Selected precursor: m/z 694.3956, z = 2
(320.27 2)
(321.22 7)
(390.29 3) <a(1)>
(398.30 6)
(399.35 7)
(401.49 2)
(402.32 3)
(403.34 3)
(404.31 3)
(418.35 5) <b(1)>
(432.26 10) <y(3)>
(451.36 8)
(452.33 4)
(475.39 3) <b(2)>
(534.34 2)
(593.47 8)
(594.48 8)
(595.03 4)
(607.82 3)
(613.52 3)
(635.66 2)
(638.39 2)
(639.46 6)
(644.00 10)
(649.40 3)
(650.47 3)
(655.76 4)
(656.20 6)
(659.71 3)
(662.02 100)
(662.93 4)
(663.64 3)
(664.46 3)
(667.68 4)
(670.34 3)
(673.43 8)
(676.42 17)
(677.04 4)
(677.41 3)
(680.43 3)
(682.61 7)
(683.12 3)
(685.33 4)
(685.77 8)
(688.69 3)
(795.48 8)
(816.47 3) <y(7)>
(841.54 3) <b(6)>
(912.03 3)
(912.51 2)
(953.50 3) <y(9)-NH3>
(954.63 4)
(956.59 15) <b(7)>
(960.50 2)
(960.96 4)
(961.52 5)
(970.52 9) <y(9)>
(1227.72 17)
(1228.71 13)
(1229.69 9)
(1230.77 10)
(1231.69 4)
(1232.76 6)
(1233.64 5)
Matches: {"[TMTpro]-LGPGLVDQER": "90%"}
Modified residues: a TMTpro tag on the N-terminus
Theoretical neutral mass: 1386.7792 Da
Precursor error: -1.8 ppm
Intensity explained: 12%
Protein match: Trinucleotide repeat-containing gene 18 protein (TNRC18, O15417)
Precursor neutral mass: 1386.777 Da
Residues whose order the peaks leave open: G4-V6, Q8-R10

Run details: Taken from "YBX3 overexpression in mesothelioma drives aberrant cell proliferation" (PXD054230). Source organism: Homo sapiens. Sample conditions: material: cultured cells; extract: OOPS interface (RNA-bound proteins); mixed conditions: mesothelioma patient-derived cell lines 7T, 8T, 13T and healthy primary control cells. The sample was digested using trypsin. Mass spectrometer: Orbitrap Fusion Lumos. Fragmentation method: CID. MS2 resolution: low (0.5 m/z tolerance).